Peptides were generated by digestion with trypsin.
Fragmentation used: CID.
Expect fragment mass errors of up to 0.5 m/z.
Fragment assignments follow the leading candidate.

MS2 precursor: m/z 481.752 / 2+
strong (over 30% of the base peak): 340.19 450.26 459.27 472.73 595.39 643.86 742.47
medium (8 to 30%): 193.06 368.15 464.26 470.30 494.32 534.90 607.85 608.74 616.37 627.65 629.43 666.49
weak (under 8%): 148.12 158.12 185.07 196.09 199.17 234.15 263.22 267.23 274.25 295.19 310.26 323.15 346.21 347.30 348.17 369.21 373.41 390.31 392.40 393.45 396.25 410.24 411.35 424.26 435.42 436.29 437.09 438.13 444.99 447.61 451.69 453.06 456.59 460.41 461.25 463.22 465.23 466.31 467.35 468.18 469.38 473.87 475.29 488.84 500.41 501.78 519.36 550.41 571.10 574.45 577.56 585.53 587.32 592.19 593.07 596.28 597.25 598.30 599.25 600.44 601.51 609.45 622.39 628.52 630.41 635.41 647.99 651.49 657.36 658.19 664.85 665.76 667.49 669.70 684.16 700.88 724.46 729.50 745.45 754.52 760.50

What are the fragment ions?
| m/z | ion |
|---|---|
| 193.06 | a1 |
| 234.15 | y2 |
| 340.19 | a2 |
| 347.30 | y3 |
| 368.15 | b2 |
| 369.21 | b2 iso1 |
| 472.73 | prec-18(2+) |
| 494.32 | y4 |
| 595.39 | y5 |
| 596.28 | y5 iso1 |
| 598.30 | b4-18 |
| 616.37 | b4 |
| 724.46 | y6-18 |
| 729.50 | b5 |
| 742.47 | y6 |

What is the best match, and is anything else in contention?
[Carbamidomethyl]-YFTFLSK (0.85)

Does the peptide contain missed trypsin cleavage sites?
None.

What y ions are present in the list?
y2, y3, y4, y5 and y6.